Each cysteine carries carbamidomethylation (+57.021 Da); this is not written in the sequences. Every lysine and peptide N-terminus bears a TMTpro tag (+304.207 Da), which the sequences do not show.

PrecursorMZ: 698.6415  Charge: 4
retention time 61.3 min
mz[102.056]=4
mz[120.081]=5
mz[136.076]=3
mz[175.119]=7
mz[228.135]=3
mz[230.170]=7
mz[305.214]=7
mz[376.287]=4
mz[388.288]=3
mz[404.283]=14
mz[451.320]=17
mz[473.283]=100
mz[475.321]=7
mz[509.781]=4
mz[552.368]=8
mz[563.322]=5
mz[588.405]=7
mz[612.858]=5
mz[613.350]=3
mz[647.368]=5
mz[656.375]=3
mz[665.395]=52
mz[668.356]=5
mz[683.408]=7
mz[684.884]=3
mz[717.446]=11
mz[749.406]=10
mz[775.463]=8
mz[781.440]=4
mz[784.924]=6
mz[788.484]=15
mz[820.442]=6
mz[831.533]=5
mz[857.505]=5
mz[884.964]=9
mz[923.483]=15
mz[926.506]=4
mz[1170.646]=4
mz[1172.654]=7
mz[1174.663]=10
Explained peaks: 102.06 -> imm(E) | 305.21 -> intact tag | 451.32 -> y1 | 552.37 -> y2 | 563.32 -> b5++ | 612.86 -> b6++ | 647.37 -> b7-H2O++ | 656.38 -> b7++ | 665.40 -> y3-H2O | 683.41 -> y3 | 684.88 -> b8++ | 749.41 -> b9++ | 784.92 -> b10++ | 820.44 -> b11++ | 884.96 -> b12++
Likeliest peptide: GKDTDVSGEAAEIQVMTK
Conf.: very high
Other candidates: none
Chemical formula: C101[13C]21H206N24[15N]6O40S; Mass error: +4.1 ppm; Intensity explained: 36%; Bonds covered: 11 of 17; Precursor neutral mass: 2790.537 Da; Residues whose order the peaks leave open: G1-D5, I13-V15

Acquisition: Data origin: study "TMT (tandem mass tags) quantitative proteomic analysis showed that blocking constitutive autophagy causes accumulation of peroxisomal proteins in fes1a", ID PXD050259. Material from Arabidopsis thaliana was analysed. Nine-day-old seedlings were lysed in SDT buffer, digested with trypsin by FASP, and 100 µg peptides per sample were TMT-labelled. The pooled peptides were fractionated and analysed by LC-MS/MS on a Q Exactive HF. The sample: material: seedlings; medium: MS solid medium. Proteolytic enzyme: trypsin. The instrument was Q Exactive HF, and the fragmentation method was HCD.